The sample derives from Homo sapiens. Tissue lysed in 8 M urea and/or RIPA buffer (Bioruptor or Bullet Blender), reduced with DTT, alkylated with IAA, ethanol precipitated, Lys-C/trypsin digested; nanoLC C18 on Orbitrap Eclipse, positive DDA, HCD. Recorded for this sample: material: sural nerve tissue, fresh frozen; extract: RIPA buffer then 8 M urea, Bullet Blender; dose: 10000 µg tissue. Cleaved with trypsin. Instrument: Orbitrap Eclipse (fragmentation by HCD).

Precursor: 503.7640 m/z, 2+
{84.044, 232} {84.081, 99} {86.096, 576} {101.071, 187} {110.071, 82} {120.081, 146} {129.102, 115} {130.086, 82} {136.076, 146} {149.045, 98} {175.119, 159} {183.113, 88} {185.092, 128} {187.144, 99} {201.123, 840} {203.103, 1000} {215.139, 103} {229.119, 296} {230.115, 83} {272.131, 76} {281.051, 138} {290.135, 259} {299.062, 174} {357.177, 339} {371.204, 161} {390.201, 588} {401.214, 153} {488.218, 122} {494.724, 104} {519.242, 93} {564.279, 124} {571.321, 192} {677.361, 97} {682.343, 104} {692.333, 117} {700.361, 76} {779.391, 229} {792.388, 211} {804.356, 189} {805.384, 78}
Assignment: LTDLYPER, probable
Theoretical neutral mass: 1005.5131 Da; Intensity explained: 23%; From protein: Septin-2 (SEPTIN2, Q15019); Residues: 59-66; Species: Homo sapiens; Precursor neutral mass: 1005.513 Da; Termini: one end was not made by the enzyme
Annotation:
175.119: y1
401.214: y3
564.279: y4
677.361: y5
792.388: y6
215.139: b2
187.144: a2
84.044: E-H2O immonium
86.096: L/I immonium
136.076: Y immonium